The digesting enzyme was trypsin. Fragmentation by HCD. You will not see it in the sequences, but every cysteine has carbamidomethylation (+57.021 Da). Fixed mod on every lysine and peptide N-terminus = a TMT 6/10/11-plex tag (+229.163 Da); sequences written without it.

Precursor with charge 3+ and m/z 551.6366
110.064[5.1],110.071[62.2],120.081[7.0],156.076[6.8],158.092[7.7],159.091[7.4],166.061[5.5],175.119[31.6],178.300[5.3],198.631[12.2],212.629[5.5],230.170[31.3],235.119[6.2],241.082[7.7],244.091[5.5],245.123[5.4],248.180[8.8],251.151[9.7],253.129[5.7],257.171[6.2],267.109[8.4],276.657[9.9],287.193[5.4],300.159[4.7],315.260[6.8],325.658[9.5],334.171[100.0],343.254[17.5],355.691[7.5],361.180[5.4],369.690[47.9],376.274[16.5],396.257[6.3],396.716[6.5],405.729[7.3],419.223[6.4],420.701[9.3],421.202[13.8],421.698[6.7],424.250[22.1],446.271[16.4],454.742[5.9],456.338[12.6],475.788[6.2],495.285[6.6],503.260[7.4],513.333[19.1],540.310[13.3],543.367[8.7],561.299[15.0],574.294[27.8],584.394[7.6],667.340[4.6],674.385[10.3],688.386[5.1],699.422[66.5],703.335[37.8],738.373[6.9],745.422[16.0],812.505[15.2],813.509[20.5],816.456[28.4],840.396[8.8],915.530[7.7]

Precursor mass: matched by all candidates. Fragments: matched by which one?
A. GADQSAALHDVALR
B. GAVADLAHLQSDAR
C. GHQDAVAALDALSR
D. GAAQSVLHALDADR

C. The b and y ions that match come to 2 for A, 3 for B, 17 for C and 3 for D.

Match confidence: 99%
What each peak is: 175.119 [y1], 446.271 [y4], 561.299 [y5], 674.385 [y6], 745.422 [y7], 816.456 [y8], 915.530 [y9], 287.193 [b1], 424.250 [b2], 212.629 [b2++], 276.657 [b3++], 667.340 [b4], 334.171 [b4++], 738.373 [b5], 369.690 [b5++], 419.223 [b6++], 454.742 [b7++], 158.092 [y1-NH3], 245.123 [y2-NH3], 325.658 [b4-NH3++], 361.180 [b5-NH3++], 396.257 [a2], 244.091 [QD internal], 110.071 [immonium H], 230.170 [tag ion]